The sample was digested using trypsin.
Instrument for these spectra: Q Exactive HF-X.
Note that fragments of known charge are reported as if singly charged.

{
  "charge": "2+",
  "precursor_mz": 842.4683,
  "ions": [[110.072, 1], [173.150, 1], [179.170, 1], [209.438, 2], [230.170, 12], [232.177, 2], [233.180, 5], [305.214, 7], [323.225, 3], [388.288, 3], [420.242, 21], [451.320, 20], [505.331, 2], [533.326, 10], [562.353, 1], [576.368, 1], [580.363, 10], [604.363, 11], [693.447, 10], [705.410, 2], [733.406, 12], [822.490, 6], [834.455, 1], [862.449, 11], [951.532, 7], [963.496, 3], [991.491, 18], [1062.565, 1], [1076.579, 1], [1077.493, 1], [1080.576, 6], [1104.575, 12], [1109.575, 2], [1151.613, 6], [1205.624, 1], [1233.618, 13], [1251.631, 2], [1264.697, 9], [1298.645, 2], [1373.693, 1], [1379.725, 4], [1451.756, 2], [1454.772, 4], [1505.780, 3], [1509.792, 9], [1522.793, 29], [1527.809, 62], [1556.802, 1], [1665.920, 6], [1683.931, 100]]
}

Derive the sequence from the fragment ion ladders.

Precursor m/z 842.4683 at 2+ works out to 1682.922 Da neutral mass.

The y ladder begins at 19.018 (water plus a proton) and is read from the C-terminus:
y1 451.320: +432.302 = K(+304.21)
y2 580.363: +129.043 = E
y3 693.447: +113.084 = L/I
y4 822.490: +129.043 = E
y5 951.532: +129.042 = E
y6 1080.576: +129.044 = E
y7 1151.613: +71.037 = A
y8 1264.697: +113.084 = L/I
End of the y ladder to MH+: 419.23 = D with the terminal +304.21

b-ion series, N-terminus onward, starting at 1.007 (a proton):
b1 420.242: +419.235 = D with the terminal +304.21
b2 533.326: +113.084 = L/I
b3 604.363: +71.037 = A
b4 733.406: +129.043 = E
b5 862.449: +129.043 = E
b6 991.491: +129.042 = E
b7 1104.575: +113.084 = L/I
b8 1233.618: +129.043 = E
What remains between the final b ion and the whole peptide (MH+, less water)? 432.30 = K(+304.21)

The peptide comes out as (+304.21)-DLAEEELEK(+304.21), calculated mass 1682.922 Da. The steps do not tell L from I, so the letters chosen there are not shown by the ladders.

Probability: 99%
Identified fragments: intact tag 305.21; b1 420.24; y1 451.32; a2 505.33; b2 533.33; y2-H2O 562.35; a3 576.37; y2 580.36; b3 604.36; y3 693.45; a4 705.41; b4 733.41; y4 822.49; a5 834.46; b5 862.45; y5 951.53; a6 963.50; b6 991.49; y6-H2O 1062.57; a7 1076.58; y6 1080.58; b7 1104.58; y7 1151.61; a8 1205.62; b8 1233.62; y8 1264.70; precursor 1683.93